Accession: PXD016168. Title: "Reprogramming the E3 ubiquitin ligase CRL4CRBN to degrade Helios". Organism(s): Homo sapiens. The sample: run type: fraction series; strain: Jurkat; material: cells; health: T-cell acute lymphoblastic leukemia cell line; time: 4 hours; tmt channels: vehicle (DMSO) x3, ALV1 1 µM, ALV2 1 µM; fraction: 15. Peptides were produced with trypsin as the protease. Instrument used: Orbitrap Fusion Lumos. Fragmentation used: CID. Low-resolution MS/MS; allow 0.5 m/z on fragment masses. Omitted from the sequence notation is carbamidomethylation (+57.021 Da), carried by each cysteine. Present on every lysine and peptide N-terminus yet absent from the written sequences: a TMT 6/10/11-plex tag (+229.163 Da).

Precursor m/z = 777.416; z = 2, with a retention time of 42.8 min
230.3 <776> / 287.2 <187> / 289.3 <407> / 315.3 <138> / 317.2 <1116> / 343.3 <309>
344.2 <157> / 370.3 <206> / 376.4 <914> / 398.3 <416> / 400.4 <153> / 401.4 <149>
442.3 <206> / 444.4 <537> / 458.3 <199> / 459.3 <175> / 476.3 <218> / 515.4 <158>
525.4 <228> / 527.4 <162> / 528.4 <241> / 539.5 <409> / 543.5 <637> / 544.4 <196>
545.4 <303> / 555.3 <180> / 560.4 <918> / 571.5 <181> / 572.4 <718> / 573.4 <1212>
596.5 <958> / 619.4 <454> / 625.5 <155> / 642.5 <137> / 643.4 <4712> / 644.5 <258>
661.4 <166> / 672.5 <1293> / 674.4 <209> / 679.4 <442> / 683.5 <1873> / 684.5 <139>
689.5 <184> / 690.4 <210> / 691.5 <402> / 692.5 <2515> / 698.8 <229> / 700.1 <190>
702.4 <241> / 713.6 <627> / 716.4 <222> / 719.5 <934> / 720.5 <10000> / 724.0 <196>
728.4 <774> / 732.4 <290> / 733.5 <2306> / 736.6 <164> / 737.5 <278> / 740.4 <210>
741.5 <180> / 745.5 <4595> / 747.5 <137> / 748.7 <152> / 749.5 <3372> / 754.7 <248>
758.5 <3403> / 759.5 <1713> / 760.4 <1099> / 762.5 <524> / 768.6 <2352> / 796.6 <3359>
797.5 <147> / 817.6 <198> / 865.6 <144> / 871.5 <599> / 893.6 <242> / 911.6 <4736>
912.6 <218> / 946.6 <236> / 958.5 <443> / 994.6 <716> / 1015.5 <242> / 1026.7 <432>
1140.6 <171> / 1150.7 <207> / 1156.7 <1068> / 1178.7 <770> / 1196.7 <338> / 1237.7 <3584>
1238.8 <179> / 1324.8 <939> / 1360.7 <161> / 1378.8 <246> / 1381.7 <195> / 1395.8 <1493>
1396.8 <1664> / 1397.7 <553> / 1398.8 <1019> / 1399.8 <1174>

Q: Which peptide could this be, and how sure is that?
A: SPNDDISGYK
Probability: 0.99

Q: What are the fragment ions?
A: 289.3 [a1+], 317.2 [b1+], 376.4 [y1+], 528.4 [b3+], 539.5 [y2+], 596.5 [y3+], 619.4 [y9++], 643.4 [b4+], 644.5 [b4+ M+1], 683.5 [y4+], 684.5 [y4+ M+1], 740.4 [b5-H2O+], 758.5 [b5+], 759.5 [b5+ M+1], 768.6 [p-H2O++], 796.6 [y5+], 797.5 [y5+ M+1], 871.5 [b6+], 893.6 [y6-H2O+], 911.6 [y6+], 912.6 [y6+ M+1], 958.5 [b7+], 1015.5 [b8+], 1026.7 [y7+], 1150.7 [a9+], 1178.7 [b9+], 1237.7 [y9+], 1238.8 [y9+ M+1]

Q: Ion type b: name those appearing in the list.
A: b1, b3, b4, b5, b6, b7, b8 and b9.

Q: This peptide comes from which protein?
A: Histone acetyltransferase KAT2B (KAT2B, Q92831), residues 270 to 279.

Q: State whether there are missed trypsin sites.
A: Zero missed sites.